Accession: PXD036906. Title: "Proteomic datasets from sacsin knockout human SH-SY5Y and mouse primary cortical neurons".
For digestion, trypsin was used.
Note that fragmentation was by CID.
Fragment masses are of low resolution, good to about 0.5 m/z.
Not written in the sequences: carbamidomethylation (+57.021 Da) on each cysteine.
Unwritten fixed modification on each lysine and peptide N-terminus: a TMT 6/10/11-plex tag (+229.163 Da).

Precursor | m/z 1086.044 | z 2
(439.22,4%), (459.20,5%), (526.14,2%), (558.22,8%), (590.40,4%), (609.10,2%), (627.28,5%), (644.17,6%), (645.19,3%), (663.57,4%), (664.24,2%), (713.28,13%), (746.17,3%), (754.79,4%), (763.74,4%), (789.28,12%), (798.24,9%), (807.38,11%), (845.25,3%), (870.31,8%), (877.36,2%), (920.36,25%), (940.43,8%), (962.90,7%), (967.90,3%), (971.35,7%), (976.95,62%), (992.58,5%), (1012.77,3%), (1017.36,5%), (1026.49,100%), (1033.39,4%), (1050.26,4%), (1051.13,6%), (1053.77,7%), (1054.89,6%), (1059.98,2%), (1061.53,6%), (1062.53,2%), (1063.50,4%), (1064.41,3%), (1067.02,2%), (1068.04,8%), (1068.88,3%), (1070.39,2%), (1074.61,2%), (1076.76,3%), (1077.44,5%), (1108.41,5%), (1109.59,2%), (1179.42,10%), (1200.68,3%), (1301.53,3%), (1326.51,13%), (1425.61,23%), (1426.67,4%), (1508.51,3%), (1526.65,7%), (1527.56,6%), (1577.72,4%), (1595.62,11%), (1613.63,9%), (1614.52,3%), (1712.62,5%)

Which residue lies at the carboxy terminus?
T, that is, threonine.

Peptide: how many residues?
18 residues.

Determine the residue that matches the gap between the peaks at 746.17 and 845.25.
Difference 99.08, in line with valine (V) (residue mass 99.07).

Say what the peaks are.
{"459.20": "b(2)", "558.22": "y(5)", "644.17": "b(4)", "713.28": "a(5)", "746.17": "y(7)", "798.24": "b(13)-H2O++", "807.38": "b(13)++", "845.25": "y(8)", "870.31": "b(6)", "920.36": "b(15)++", "971.35": "b(7)", "976.95": "b(16)++", "1026.49": "b(17)++", "1063.50": "y(10)", "1064.41": "y(10) M+1", "1108.41": "b(8)", "1109.59": "b(8) M+1", "1179.42": "b(9)", "1301.53": "y(12)", "1326.51": "b(10)", "1425.61": "b(11)", "1426.67": "b(11) M+1", "1526.65": "b(12)", "1527.56": "b(12) M+1", "1595.62": "b(13)-H2O", "1613.63": "b(13)", "1614.52": "b(13) M+1"}

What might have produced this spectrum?
1. NDANPETHAFVTSPEIVT (99%)